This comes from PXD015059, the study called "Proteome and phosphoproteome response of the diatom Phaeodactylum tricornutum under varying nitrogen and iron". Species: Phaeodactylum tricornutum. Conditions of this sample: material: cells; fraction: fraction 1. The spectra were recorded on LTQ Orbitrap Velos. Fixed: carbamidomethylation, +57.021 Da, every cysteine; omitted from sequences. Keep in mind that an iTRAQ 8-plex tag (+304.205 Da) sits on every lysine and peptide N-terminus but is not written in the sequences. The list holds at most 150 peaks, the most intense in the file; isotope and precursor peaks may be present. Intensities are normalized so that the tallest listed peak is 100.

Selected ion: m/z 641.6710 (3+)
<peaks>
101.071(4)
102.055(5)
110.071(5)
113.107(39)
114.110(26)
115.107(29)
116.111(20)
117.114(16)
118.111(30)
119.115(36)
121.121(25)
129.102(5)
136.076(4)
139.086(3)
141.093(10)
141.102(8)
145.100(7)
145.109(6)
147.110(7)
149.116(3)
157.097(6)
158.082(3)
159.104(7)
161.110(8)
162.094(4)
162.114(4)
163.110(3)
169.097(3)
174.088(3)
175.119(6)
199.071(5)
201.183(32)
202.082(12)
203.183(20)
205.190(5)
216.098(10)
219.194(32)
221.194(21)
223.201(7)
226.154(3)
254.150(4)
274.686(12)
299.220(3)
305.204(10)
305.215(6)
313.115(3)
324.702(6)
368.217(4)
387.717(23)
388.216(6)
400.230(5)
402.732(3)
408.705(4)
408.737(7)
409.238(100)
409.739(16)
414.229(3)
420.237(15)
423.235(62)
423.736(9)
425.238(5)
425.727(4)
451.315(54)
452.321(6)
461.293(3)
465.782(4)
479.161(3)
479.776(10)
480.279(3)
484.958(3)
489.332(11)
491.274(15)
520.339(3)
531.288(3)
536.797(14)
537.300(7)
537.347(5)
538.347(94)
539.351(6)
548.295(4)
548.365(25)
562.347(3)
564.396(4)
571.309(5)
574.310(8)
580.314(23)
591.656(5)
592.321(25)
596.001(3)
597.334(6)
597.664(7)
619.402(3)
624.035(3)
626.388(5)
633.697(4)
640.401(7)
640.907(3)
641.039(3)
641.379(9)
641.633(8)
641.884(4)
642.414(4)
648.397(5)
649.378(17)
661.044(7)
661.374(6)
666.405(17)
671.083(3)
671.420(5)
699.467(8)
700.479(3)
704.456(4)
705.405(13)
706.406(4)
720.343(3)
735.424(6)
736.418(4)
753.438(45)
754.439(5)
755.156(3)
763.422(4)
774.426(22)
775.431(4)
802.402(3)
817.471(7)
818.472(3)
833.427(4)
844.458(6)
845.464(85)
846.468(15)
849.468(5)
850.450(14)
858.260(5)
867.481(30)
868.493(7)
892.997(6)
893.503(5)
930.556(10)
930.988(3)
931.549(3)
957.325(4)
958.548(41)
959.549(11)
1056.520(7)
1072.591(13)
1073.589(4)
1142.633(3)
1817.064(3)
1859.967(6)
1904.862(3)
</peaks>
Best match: DATLS[Phospho]ALNSQSK
Conf.: confident, 99%
Mods: phosphorylation on S5 | Formula: C64[13C]14H136N21[15N]2O30P | Theoretical neutral mass: 1921.9971 Da | Bond coverage: 9 of 11
Interpreted peaks: [(538.347, "y2"), (845.464, "b6-H3PO4"), (451.315, "y1"), (753.438, "y4"), (958.548, "b7-H3PO4"), (113.107, "tag reporter"), (119.115, "tag reporter"), (867.481, "y5"), (118.111, "tag reporter"), (115.107, "tag reporter"), (114.110, "tag reporter"), (592.321, "b3"), (121.121, "tag reporter"), (774.426, "b5-H3PO4"), (116.111, "tag reporter"), (666.405, "y3"), (649.378, "y3-NH3"), (117.114, "tag reporter"), (420.237, "b1"), (491.274, "b2"), (846.468, "b6-H3PO4 isotope"), (850.450, "y5-NH3"), (1072.591, "b8-H3PO4"), (705.405, "b4"), (202.082, "int NS"), (959.549, "b7-H3PO4 isotope"), (216.098, "int SQ"), (574.310, "b3-H2O"), (868.493, "y5 isotope"), (1056.520, "b7"), (324.702, "y3-H2O^2"), (735.424, "y4-H2O"), (452.321, "y1 isotope"), (539.351, "y2 isotope"), (305.215, "intact tag"), (849.468, "y5-H2O"), (648.397, "y3-H2O"), (425.238, "y5-H2O^2"), (754.439, "y4 isotope"), (706.406, "b4 isotope"), (368.217, "y4-H2O^2"), (425.727, "y5-NH3^2"), (736.418, "y4-H2O isotope"), (101.071, "imm. Q"), (1073.589, "b8-H3PO4 isotope"), (775.431, "b5-H3PO4 isotope"), (174.088, "int NS-CO"), (520.339, "y2-H2O")]